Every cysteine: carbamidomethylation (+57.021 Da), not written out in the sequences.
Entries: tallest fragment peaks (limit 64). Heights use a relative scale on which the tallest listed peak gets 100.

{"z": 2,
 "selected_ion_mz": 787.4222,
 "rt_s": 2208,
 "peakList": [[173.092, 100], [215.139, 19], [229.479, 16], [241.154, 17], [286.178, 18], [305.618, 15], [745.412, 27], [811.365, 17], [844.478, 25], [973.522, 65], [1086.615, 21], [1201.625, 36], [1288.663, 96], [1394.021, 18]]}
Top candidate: TALSDIEVNLEEIK (0.99)
Calculated mass: 1572.8247 Da
Precursor error: +3.3 ppm
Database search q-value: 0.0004
Order not fixed by the main ion series: T1-A2, N9-K14
Ions assigned:
mz,ion
745.412,y(6)
844.478,y(7) +V
973.522,y(8) +E
1086.615,y(9) +I
1201.625,y(10) +D
1288.663,y(11) +S
173.092,b(2) +TA
286.178,b(3) +L

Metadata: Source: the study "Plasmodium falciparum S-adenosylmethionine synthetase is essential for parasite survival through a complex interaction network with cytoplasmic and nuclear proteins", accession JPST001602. Experimental condition: organism: Plasmodium falciparum; strain: NF54; extract: streptavidin pull-down of biotinylated proteins; method: nanoLC-MS/MS Orbitrap Exploris 480 DDA positive mode. Digestion enzyme: trypsin. Fragmentation was done with HCD.